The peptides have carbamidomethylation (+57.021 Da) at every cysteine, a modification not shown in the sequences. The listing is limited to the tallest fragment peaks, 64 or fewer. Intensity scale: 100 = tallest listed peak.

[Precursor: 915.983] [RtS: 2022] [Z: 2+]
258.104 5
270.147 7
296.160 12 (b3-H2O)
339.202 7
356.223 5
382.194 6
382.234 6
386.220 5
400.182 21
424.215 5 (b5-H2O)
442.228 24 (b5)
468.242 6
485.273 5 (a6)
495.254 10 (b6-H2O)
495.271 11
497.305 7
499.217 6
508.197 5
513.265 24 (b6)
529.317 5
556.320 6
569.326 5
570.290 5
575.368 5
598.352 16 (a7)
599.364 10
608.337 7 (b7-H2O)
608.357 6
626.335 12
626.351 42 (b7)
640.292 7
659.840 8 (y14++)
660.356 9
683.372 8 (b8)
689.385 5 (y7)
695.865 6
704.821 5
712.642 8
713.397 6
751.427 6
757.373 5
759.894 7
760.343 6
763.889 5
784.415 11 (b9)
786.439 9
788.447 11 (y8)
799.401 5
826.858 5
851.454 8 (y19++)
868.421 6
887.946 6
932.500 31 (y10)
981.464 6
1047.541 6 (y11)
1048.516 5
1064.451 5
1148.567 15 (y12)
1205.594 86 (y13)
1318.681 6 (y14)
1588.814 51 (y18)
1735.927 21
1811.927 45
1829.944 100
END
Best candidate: Q[Deamidated]IAGAALGTDGSVDAITAAK (highly likely, 90%)
Modified residues: deamidation on Q1
Chemical formula: C77H131N21O30
Calculated monoisotopic mass: 1829.9371 Da
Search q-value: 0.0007
From protein: Elongation factor Ts (tsf, B8GWS2)
Organism: Caulobacter vibrioides
Neutral mass: 1829.951 Da
Residues whose order the peaks leave open: A3-A5, G11-S12, D14-K20

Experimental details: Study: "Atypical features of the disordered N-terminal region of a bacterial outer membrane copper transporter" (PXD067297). Derived from Caulobacter vibrioides NA1000. The sample: strain: NA1000; medium: PYE. The protease here was trypsin. Data acquired on timsTOF Pro.